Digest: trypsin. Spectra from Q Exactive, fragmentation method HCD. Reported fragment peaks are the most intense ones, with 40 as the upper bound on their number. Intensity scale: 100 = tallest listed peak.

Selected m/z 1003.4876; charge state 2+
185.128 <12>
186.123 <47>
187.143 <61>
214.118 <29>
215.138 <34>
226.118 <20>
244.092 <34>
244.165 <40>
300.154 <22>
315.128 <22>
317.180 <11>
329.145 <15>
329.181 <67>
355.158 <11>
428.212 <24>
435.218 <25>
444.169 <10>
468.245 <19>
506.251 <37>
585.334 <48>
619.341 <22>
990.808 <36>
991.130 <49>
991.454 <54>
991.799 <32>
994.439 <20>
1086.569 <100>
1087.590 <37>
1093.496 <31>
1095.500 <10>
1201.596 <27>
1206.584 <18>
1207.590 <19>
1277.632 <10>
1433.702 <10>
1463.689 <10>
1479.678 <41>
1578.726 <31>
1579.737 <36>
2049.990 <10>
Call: TINVDDFDPQELLASNSK (near certain, 99%)
PTMs: none; Formula: C86H136N22O33; Mass error: -1.7 ppm; Precursor neutral mass: 2004.961 Da; Order not fixed by the main ion series: T1-I2, D6-F7, P9-L12, S15-K18
Identified fragments:
435.218 → y4
506.251 → y5
619.341 → y6
1086.569 → y10
1201.596 → y11
1463.689 → y13
1578.726 → y14
215.138 → b2
329.181 → b3
187.143 → a2
329.145 → int. NVD
355.158 → int. PQE
444.169 → int. NVDD
468.245 → int. PQEL
1579.737 → y14 iso1